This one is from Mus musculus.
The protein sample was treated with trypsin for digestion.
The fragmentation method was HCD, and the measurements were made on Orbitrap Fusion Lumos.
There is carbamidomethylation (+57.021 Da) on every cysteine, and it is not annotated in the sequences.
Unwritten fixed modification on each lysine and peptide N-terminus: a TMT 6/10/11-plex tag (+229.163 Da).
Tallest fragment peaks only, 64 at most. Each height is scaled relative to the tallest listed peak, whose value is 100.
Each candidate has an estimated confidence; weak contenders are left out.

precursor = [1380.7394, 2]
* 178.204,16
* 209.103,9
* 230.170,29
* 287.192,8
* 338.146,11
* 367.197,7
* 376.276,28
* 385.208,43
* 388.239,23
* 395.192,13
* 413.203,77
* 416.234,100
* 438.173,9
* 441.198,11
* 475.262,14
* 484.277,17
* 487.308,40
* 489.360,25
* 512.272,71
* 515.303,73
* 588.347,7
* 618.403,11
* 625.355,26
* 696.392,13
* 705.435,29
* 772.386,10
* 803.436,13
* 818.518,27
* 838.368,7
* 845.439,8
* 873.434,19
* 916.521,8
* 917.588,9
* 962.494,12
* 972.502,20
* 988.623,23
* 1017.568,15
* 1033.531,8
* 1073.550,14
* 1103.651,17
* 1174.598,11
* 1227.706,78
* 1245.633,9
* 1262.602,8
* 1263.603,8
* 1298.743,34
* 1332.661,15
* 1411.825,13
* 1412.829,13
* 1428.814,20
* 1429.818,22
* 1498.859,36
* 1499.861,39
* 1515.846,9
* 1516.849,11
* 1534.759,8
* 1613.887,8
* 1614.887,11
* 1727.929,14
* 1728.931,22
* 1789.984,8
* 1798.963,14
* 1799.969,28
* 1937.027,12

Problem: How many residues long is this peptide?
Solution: The peptide has 22 residues.

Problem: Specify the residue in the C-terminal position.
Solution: K (lysine).

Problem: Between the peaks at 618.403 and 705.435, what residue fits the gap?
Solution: That is a gap of 87.032, so it matches serine (S) (residue mass 87.032).

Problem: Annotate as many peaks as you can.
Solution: 376.276: y1+; 489.360: y2+; 618.403: y3+; 705.435: y4+; 818.518: y5+; 917.588: y6+; 988.623: y7+; 1103.651: y8+; 1428.814: y11+; 1515.846: y12+; 287.192: b1+; 416.234: b2+; 515.303: b3+; 772.386: b5+; 873.434: b6+; 972.502: b7+; 1073.550: b8+; 1174.598: b9+; 1245.633: b10+; 1332.661: b11+; 388.239: a2+; 487.308: a3+; 845.439: a6+; 413.203: internal-SPLD; 441.198: internal-PLDD; 230.170: cleaved tag; 1429.818: y11+ isotope; 1516.849: y12+ isotope

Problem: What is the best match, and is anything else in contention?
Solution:
1. GEVPCTVTTASPLDDAVLSELK (confidence 0.99)

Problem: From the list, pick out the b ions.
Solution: b1, b2, b3, b5, b6, b7, b8, b9, b10 and b11.

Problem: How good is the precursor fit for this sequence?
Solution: The mass error is -0.9 ppm, as the calculated m/z is 1380.7407.